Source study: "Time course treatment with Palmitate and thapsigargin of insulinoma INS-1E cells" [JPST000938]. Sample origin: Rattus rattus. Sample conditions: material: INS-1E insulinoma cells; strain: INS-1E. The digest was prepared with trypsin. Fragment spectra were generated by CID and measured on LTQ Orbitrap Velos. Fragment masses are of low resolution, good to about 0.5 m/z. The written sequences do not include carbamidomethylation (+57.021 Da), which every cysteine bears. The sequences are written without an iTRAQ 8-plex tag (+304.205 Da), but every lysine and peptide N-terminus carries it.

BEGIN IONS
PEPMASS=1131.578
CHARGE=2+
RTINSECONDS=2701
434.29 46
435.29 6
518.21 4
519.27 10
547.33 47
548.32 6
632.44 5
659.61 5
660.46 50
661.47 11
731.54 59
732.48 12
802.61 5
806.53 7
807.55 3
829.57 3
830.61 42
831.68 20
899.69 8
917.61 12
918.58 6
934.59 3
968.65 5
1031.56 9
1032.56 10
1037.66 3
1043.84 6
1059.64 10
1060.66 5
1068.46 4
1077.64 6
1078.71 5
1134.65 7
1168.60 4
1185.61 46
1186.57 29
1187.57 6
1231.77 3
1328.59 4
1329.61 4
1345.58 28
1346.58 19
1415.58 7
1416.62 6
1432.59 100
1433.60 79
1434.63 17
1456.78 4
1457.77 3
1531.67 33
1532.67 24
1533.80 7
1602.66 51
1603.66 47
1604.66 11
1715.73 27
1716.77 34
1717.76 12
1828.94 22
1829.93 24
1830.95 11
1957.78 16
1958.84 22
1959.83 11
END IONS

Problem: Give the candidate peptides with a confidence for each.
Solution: EIIAVSCGPPQCQETIR
How sure: 99%

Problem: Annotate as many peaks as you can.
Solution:
b1 434.29
b1 M+1 435.29
y4 518.21
a2 519.27
b2 547.33
b2 M+1 548.32
a3 632.44
b3 660.46
b3 M+1 661.47
b4 731.54
b4 M+1 732.48
a5 802.61
y6 806.53
y6 M+1 807.55
b5 830.61
b5 M+1 831.68
b6-H2O 899.69
b6 917.61
b6 M+1 918.58
y7 934.59
y8 1031.56
b7-H2O 1059.64
b7-H2O M+1 1060.66
b7 1077.64
b7 M+1 1078.71
b8 1134.65
y10-NH3 1168.60
y10 1185.61
y10 M+1 1186.57
b9 1231.77
y11-NH3 1328.59
y11-NH3 M+1 1329.61
y11 1345.58
y11 M+1 1346.58
y12-NH3 1415.58
y12-NH3 M+1 1416.62
y12 1432.59
y12 M+1 1433.60
b11 1456.78
b11 M+1 1457.77
y13 1531.67
y13 M+1 1532.67
y14 1602.66
y14 M+1 1603.66
y15 1715.73
y15 M+1 1716.77
y16 1828.94
y16 M+1 1829.93

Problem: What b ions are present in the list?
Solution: b1, b2, b3, b4, b5, b6, b7, b8, b9 and b11.

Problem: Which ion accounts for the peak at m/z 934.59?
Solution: That's y7 at m/z 934.59, in other words the last 7 residues (QCQETIR), charge 1+.

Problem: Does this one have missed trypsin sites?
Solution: None present.